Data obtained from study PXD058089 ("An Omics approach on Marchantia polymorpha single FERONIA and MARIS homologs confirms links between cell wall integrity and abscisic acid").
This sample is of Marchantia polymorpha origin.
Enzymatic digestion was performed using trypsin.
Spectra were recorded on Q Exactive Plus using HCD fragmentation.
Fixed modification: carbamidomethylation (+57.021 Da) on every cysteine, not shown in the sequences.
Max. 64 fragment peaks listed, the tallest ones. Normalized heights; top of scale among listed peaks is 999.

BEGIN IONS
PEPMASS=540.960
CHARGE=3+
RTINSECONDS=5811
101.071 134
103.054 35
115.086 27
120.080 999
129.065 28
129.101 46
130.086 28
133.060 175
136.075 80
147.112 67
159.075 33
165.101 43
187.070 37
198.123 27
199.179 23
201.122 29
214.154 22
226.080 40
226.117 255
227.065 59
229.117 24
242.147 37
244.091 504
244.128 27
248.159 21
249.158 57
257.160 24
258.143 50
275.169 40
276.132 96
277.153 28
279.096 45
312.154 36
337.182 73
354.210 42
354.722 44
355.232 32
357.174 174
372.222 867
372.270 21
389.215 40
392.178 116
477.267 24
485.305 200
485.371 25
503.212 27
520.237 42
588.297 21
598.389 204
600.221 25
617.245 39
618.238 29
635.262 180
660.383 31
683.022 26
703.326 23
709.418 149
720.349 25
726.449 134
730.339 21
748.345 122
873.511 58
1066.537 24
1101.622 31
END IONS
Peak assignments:
m/z 147.112: y1 +K
m/z 275.169: y2 +Q
m/z 372.222: y3 +P
m/z 485.305: y4 +L
m/z 598.389: y5 +L
m/z 726.449: y6 +Q
m/z 873.511: y7 +F
m/z 1101.622: y9 +DI
m/z 244.091: b2 +DQ
m/z 357.174: b3 +I
m/z 520.237: b4 +Y
m/z 635.262: b5 +D
m/z 748.345: b6 +I
m/z 129.101: y1-H2O
m/z 130.086: y1-NH3
m/z 257.160: y2-H2O
m/z 258.143: y2-NH3
m/z 354.210: y3-H2O
m/z 709.418: y6-NH3
m/z 226.080: b2-H2O
m/z 227.065: b2-NH3
m/z 503.212: b4-NH3
m/z 617.245: b5-H2O
m/z 618.238: b5-NH3
m/z 730.339: b6-H2O
m/z 720.349: a6
m/z 198.123: int. PQ-CO
m/z 201.122: int. DI-CO
m/z 214.154: int. QI-CO
m/z 226.117: int. PQ
m/z 229.117: int. DI
m/z 242.147: int. QI
m/z 249.158: int. IY-CO
m/z 276.132: int. FQ
m/z 277.153: int. IY
m/z 279.096: int. YD
m/z 355.232: int. QLL
m/z 389.215: int. IFQ
m/z 392.178: int. IYD
m/z 101.071: immonium Q
m/z 120.080: immonium F
m/z 136.075: immonium Y
Candidate: DQIYDIFQLLPQK
Certainty: secure, 99%
PTMs: none
Molecular formula: C76H117N17O22
Share of listed intensity explained: 86%
Cleavages seen: 11 of 12
Protein match: RNA helicase (AXG93_3661s1020, A0A176VKJ8)
Location: 249-261